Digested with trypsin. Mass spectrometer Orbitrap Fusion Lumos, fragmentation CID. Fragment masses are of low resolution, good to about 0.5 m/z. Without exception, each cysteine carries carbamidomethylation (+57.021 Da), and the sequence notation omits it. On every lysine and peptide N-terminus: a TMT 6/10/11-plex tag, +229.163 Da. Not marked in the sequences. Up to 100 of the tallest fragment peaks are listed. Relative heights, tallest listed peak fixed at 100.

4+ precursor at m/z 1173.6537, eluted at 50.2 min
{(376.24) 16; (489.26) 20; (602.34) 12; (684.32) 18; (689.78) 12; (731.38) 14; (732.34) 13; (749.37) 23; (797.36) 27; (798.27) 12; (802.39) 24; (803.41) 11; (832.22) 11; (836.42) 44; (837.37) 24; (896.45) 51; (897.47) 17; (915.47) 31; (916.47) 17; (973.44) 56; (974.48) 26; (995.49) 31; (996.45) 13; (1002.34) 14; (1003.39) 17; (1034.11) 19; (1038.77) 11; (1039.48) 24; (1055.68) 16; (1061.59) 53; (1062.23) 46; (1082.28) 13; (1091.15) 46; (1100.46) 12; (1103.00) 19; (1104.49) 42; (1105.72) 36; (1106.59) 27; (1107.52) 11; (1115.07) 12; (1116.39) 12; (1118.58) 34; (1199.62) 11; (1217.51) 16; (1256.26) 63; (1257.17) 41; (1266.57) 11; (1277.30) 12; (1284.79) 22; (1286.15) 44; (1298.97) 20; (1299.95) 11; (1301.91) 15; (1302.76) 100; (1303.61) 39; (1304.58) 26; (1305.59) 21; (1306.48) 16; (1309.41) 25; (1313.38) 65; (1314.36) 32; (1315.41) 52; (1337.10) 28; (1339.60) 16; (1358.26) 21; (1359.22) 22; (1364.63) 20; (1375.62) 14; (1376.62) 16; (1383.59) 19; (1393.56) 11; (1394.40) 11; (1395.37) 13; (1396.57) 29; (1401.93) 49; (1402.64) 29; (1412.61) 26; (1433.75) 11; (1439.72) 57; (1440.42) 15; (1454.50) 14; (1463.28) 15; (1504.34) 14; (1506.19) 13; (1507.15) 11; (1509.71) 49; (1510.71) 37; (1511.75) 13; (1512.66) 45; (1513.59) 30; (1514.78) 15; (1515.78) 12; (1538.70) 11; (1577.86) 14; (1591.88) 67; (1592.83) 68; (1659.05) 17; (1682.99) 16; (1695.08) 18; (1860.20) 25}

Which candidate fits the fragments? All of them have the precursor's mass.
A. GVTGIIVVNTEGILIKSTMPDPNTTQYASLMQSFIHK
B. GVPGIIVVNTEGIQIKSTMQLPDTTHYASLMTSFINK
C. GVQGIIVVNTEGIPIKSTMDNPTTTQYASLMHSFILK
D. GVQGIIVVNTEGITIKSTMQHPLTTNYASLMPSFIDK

GVQGIIVVNTEGIPIKSTMDNPTTTQYASLMHSFILK, candidate C.

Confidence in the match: 99%
Labelled peaks: y(1)+ (376.24) | y(2)+ (489.26) | y(3)+ (602.34) | b(5)+ (684.32) | y(4)-H2O+ (731.38) | y(4)+ (749.37) | b(6)+ (797.36) | b(6)+ isotope (798.27) | y(5)+ (836.42) | y(5)+ isotope (837.37) | b(7)+ (896.45) | b(7)+ isotope (897.47) | y(6)+ (973.44) | y(6)+ isotope (974.48) | b(8)+ (995.49) | b(8)+ isotope (996.45) | y(16)++ (1034.11) | y(24)+++ (1061.59) | y(17)++ (1091.15) | y(7)+ (1104.49) | y(26)+++ (1118.58) | y(8)-H2O+ (1199.62) | y(8)+ (1217.51) | b(20)++ (1256.26) | b(32)+++ (1286.15) | b(21)++ (1313.38) | b(11)+ (1339.60) | y(10)+ (1375.62) | y(34)+++ (1393.56) | b(35)+++ (1401.93) | b(23)++ (1412.61) | b(25)-H2O++ (1504.34) | b(13)+ (1509.71) | b(13)+ isotope (1510.71) | y(11)+ (1538.70) | y(24)++ (1591.88) | b(27)++ (1659.05) | b(31)++ (1860.20)